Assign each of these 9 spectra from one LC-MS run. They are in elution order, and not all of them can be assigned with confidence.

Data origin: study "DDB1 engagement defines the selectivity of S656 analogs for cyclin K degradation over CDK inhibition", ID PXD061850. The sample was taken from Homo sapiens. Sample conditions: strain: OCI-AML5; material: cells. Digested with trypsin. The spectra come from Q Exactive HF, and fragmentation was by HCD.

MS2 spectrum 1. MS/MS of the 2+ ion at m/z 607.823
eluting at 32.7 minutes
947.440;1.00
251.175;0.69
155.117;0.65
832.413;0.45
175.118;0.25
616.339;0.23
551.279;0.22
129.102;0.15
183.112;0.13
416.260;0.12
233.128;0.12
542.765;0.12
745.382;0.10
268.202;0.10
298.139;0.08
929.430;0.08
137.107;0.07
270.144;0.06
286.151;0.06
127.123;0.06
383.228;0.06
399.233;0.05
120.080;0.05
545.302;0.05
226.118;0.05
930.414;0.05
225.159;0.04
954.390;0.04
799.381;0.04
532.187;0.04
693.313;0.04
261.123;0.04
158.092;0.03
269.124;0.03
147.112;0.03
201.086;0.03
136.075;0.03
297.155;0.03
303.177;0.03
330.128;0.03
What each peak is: y1+ 175.118, y2+ 303.177, y3+ 416.260, y4+ 545.302, y5+ 616.339, y6+ 745.382, y7+ 832.413, y8+ 947.440, b2+ 268.202, b3+ 383.228, b7+ 799.381, y1-NH3+ 158.092, y2-NH3+ 286.151, y3-NH3+ 399.233, y8-H2O+ 929.430, y8-NH3+ 930.414, b2-NH3+ 251.175, internal EA 201.086, internal EAE 330.128
Rank 1: [Delta:H(2)C(2)]-LKDSEAELQR
ID confidence: 0.65
Other possibilities: something else 0.35

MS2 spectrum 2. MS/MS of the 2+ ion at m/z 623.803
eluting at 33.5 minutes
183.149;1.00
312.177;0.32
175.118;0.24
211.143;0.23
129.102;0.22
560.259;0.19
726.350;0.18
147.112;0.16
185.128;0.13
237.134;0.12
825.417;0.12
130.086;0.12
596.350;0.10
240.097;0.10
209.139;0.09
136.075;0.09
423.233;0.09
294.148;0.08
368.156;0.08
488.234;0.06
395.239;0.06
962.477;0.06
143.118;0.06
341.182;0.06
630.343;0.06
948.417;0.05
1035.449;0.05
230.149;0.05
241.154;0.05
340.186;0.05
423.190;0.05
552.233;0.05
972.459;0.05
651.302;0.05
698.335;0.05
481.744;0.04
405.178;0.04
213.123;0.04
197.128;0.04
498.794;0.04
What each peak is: y1+ 147.112, y2+ 294.148, y3+ 423.190, y4+ 552.233, y5+ 651.302, b2+ 211.143, b3+ 340.186, y1-H2O+ 129.102, y1-NH3+ 130.086, y2-CH4SO+ 230.149, y3-H2O+ 405.178, y4-CH4SO+ 488.234, y8-CH4SO+ 972.459, a2+ 183.149
Rank 1: [Delta:H(2)C(2)]-ALEQQVEEM[Oxidation]K
ID confidence: 0.85
Other possibilities: something else 0.15
Share of listed intensity explained: 47%; Residues whose order the peaks leave open: A1-L2

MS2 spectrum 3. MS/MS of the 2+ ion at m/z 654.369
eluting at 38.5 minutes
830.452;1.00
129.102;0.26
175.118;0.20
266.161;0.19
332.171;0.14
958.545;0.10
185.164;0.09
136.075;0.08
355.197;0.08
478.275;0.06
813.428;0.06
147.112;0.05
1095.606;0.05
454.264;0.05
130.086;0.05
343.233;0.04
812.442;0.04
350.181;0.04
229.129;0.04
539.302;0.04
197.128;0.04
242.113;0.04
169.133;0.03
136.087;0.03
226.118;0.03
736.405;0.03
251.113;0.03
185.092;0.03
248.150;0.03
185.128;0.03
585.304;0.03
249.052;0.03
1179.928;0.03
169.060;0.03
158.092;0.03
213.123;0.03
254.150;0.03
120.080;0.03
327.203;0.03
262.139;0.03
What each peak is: y1+ 175.118, y8+ 830.452, y9+ 958.545, y10+ 1095.606, b2+ 213.123, b3+ 350.181, b4+ 478.275, y1-NH3+ 158.092, y2-NH3+ 229.129, y8-H2O+ 812.442, y8-NH3+ 813.428, y10-H2O++ 539.302, b3-H2O+ 332.171, a2+ 185.128, internal PS 185.092, internal PSG 242.113, internal HK 266.161, internal PSGL 355.197, internal PSGLV 454.264, internal PSGLVM 585.304
Rank 1: [Delta:H(2)C(2)]-VSHKPSGLVMAR
ID confidence: 0.40
Other possibilities: something else 0.60

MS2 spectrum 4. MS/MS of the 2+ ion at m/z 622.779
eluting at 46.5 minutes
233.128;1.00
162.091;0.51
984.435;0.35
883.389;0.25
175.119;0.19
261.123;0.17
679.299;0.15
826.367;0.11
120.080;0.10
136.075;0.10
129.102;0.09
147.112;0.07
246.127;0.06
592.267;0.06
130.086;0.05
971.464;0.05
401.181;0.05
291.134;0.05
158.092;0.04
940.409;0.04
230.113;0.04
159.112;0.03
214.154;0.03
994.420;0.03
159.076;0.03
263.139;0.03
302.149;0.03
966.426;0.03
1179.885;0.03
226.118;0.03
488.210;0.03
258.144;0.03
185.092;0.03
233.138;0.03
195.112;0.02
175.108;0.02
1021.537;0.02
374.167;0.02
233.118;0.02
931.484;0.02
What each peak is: y1+ 175.119, y5+ 592.267, y6+ 679.299, y7+ 826.367, y8+ 883.389, y9+ 984.435, b2+ 261.123, y1-NH3+ 158.092, y3-NH3+ 374.167, y4-NH3+ 488.210, y9-H2O+ 966.426, b4-H2O+ 401.181, a2+ 233.128, internal TG 159.076, imm F 120.080, imm Y 136.075
Rank 1: [Delta:H(2)C(2)]-AYTGFSSNSER
ID confidence: 0.85
Other possibilities: something else 0.15
Share of listed intensity explained: 66%; Residues whose order the peaks leave open: A1-Y2, S7-E10

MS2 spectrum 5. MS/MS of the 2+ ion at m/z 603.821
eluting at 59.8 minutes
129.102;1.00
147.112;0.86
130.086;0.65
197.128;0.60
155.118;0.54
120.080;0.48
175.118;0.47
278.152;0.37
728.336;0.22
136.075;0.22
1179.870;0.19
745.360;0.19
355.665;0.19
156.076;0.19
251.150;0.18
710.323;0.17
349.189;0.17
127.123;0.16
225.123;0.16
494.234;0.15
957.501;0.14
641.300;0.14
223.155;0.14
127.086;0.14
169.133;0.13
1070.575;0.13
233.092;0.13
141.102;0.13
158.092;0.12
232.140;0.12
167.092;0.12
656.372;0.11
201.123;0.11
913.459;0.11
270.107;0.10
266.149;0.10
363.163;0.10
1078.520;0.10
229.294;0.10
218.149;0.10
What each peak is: y1+ 147.112, y2+ 278.152, y3+ 349.189, b1+ 155.118, b6+ 745.360, y1-H2O+ 129.102, y1-NH3+ 130.086, b2-NH3+ 266.149, b4-NH3+ 494.234, b5-NH3+ 641.300, b6-NH3+ 728.336, a1+ 127.123, internal SL 201.123, imm F 120.080
Rank 1: [Delta:H(2)C(2)]-KQNNFSLAMK
ID confidence: 0.80
Other possibilities: something else 0.20

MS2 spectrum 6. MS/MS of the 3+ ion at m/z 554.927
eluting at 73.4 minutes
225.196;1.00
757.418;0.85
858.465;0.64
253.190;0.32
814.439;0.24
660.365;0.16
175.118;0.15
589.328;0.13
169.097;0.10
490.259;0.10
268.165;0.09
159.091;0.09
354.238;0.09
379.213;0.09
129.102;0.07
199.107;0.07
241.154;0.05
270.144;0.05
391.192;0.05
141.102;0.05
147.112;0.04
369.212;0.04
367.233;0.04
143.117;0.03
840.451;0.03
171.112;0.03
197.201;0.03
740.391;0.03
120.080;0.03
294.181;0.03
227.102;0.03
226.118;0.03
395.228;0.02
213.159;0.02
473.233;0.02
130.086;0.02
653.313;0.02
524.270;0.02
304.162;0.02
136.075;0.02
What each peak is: y1+ 147.112, y2+ 294.181, y3+ 395.228, y4+ 524.270, y5+ 653.313, b2+ 227.102, y1-H2O+ 129.102, y1-NH3+ 130.086, b3-H2O++ 169.097, a2+ 199.107, imm F 120.080, imm W 159.091
Rank 1: [Delta:H(2)C(2)]-AEKDEPGAWEETFK
ID confidence: 0.40
Other possibilities: something else 0.60

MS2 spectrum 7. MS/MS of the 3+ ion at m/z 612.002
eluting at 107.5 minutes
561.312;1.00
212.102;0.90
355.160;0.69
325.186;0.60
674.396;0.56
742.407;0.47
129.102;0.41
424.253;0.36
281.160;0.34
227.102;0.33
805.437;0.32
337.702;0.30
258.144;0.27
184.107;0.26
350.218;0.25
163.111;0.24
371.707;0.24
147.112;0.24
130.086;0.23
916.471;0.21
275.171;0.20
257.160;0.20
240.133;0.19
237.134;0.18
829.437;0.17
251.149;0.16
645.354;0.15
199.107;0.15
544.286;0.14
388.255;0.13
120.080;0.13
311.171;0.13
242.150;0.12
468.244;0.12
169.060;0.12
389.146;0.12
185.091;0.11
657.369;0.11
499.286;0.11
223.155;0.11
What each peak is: y1+ 147.112, y2+ 275.171, y3+ 388.255, y5+ 645.354, y6+ 742.407, y6++ 371.707, y7+ 829.437, y8+ 916.471, b2+ 212.102, b3+ 325.186, b4+ 424.253, b5+ 561.312, b5++ 281.160, b6+ 674.396, b6++ 337.702, b7+ 805.437, y1-H2O+ 129.102, y1-NH3+ 130.086, y2-H2O+ 257.160, y2-NH3+ 258.144, y4-NH3+ 499.286, b5-NH3+ 544.286, b6-NH3+ 657.369, a2+ 184.107, internal SP 185.091, internal PE-CO 199.107, internal HL-CO 223.155, internal PE 227.102, internal VH 237.134, internal QI 242.150, internal HL 251.149, internal IVH 350.218, internal PEQ 355.160, internal PEQI 468.244
Rank 1: [Delta:H(2)C(2)]-ANIVHLMLSSPEQIQK
ID confidence: 0.90
Share of listed intensity explained: 92%; Residues whose order the peaks leave open: A1-N2, E12-Q13

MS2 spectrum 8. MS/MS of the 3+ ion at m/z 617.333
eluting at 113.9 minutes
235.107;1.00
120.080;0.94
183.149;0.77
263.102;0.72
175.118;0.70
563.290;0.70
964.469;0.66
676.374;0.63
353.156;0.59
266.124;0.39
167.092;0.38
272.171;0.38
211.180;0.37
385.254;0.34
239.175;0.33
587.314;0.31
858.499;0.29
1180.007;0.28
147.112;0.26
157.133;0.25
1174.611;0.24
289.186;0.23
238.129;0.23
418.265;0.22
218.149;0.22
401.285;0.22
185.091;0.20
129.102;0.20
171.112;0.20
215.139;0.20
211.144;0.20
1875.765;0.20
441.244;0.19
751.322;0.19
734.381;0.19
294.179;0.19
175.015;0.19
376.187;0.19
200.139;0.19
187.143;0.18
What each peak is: y1+ 175.118, y2+ 272.171, y3+ 385.254, y5+ 587.314, y6+ 734.381, y8+ 964.469, y10+ 1174.611, b2+ 266.124, b3+ 353.156, b5+ 563.290, b6+ 676.374, a1+ 167.092, a2+ 238.129, internal PI-CO 183.149, internal SP 185.091, internal IT-CO 187.143, internal PI 211.144, internal IT 215.139, internal FS 235.107, imm F 120.080
Rank 1: [Carbamidomethyl]-HASPILPITEFSDIPR
ID confidence: 0.55
Other possibilities: H[Carbamidomethyl]ASPILPITEFSDIPR 0.20; something else 0.25
These differ only in where the modification sits.

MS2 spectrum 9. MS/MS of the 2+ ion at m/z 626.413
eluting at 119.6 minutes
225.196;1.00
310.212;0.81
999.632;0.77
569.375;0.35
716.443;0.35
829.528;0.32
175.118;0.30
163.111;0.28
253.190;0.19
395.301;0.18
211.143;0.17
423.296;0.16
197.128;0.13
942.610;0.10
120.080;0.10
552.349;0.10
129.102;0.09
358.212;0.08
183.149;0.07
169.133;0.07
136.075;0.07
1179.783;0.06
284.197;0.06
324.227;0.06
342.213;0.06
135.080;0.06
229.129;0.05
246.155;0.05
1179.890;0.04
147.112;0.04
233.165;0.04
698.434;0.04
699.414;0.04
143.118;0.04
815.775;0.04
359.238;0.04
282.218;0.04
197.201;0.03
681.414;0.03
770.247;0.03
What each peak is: y1+ 175.118, y2+ 246.155, y3+ 359.238, y5+ 569.375, y6+ 716.443, y7+ 829.528, y8+ 942.610, y9+ 999.632, b2+ 253.190, b3+ 310.212, b4+ 423.296, y2-NH3+ 229.129, y3-NH3+ 342.213, y5-NH3+ 552.349, y6-NH3+ 699.414, a2+ 225.196, a3+ 282.218, a4+ 395.301, internal PL-CO 183.149, internal PL 211.143, internal LGL 284.197, internal PLL 324.227, internal LFP 358.212, imm F 120.080
Rank 1: [Delta:H(2)C(2)]-LLGLLFPLLAR
ID confidence: 0.90
Share of listed intensity explained: 83%; Residues whose order the peaks leave open: L1-L2, P7-L8